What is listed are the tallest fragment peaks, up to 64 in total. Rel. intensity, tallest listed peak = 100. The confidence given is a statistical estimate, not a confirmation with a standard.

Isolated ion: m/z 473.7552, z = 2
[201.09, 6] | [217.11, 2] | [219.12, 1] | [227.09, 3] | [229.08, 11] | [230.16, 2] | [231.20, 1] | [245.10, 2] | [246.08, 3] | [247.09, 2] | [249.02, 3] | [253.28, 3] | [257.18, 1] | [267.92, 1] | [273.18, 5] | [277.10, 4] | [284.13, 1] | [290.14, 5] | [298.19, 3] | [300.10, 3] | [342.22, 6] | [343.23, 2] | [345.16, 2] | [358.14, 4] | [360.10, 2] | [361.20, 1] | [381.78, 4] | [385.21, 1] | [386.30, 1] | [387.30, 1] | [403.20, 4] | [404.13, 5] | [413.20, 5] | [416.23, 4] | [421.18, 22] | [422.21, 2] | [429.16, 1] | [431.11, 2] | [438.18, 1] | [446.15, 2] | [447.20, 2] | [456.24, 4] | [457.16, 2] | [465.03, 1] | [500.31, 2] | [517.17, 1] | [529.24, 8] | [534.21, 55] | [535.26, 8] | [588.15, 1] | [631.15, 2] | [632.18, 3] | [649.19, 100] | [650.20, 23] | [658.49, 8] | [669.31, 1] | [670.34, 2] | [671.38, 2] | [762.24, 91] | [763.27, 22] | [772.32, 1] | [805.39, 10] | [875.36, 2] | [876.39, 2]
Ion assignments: 290.14 y2 +DR, 421.18 y3 +M, 534.21 y4 +I, 649.19 y5 +D, 762.24 y6 +I, 381.78 y6++, 875.36 y7 +L, 298.19 b3 +ALI, 413.20 b4 +D, 273.18 y2-NH3, 403.20 y3-H2O, 404.13 y3-NH3, 632.18 y5-NH3, 422.21 y3 iso1, 535.26 y4 iso1, 650.20 y5 iso1, 763.27 y6 iso1
Putative peptide: ALIDIMDR (99%)
Precursor error: +0.5 ppm
Taxon: Bacillus subtilis
Precursor neutral mass: 945.496 Da
Order taken from the database: D7-R8

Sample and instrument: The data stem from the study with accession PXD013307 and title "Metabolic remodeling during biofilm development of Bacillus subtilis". The biological material was derived from Bacillus subtilis subsp. subtilis NCIB 3610 = ATCC 6051 = DSM 10. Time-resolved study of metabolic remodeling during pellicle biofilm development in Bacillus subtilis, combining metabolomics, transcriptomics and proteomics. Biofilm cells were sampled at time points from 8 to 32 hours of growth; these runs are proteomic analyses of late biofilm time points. Sample conditions: strain: NCIB 3610; material: pellicle biofilm cells; time: 28 h. The digestion used trypsin. The fragmentation method was HCD. Low-resolution MS/MS; allow 0.5 m/z on fragment masses.